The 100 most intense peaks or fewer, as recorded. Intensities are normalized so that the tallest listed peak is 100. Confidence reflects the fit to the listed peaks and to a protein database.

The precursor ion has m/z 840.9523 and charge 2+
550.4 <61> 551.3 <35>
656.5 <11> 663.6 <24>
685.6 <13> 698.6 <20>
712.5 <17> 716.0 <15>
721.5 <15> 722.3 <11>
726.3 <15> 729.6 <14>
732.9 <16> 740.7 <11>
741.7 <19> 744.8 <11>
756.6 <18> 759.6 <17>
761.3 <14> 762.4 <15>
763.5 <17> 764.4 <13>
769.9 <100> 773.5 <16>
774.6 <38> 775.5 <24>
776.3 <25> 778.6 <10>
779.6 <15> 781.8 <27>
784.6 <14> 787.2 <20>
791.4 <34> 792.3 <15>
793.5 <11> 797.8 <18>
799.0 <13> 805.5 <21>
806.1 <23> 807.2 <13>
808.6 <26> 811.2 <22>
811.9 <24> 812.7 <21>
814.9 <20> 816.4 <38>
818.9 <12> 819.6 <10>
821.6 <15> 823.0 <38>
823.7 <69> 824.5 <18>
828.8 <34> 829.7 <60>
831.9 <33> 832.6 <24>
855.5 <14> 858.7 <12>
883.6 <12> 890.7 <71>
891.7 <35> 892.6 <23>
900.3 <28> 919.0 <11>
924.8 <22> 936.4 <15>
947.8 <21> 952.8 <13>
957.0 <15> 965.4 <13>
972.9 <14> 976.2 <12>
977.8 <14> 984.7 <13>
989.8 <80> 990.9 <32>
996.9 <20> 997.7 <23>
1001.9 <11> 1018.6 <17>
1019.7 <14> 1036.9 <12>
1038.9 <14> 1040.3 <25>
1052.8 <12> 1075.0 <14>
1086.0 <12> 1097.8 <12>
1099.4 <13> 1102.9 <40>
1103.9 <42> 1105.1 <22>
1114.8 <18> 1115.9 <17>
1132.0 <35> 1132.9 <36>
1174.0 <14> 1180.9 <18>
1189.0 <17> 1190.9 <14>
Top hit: YSTNLLVNLLGQW[+31.9898]K (confidence 0.75)
Neutral mass: 1679.890 Da
Assignments: 989.8 (y8); 890.7 (y7); 550.4 (y4); 1102.9 (y9); 1132.0 (b10); 891.7 (y7 13C); 831.9 (precursor-H2O(2+)); 990.9 (y8 13C); 663.6 (y5); 1114.8 (b10-NH3); 1189.0 (b11); 1018.6 (b9); 1019.7 (b9 13C)

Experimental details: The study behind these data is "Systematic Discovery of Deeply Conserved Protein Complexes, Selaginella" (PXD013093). The sample under study is from Selaginella moellendorffii. Cleavage enzyme: trypsin. Recorded on Orbitrap Fusion Lumos. Fragments were measured at unit resolution, so match them within 0.5 m/z.